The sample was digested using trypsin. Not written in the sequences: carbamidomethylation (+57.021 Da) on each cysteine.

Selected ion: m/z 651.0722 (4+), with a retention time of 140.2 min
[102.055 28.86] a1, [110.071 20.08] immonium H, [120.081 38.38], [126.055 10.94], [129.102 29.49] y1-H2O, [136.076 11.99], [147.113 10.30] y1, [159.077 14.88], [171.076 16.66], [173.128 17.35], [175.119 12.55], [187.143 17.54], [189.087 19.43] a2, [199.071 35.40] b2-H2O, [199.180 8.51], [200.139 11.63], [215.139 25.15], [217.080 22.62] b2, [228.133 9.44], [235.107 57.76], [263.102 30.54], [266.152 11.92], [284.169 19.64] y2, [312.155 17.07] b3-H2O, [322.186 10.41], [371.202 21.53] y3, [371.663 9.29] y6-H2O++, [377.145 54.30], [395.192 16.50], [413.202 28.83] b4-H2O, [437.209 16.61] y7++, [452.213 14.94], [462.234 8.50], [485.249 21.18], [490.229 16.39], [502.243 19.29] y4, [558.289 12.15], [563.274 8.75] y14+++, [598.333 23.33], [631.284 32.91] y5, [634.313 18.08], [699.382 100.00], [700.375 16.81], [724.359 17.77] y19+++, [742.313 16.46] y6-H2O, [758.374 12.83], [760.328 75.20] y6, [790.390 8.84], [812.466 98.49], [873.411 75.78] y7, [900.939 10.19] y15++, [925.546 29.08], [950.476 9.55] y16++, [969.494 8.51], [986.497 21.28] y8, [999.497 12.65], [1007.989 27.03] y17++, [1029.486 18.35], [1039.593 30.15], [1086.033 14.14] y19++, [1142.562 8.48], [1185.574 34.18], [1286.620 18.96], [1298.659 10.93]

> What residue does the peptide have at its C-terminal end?
Lysine, i.e. K.

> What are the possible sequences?
ESLTGVDVLREEASEILEEMSHK (firm)
Probably co-isolated: DFNLLTLYFR (2+, m/z 651.35): y1 175.119, b2 263.102, y2 322.186, b3 377.145, y3 485.249, b4 490.229, y4 598.333, y5 699.382, y6 812.466, y7 925.546, y8 1039.593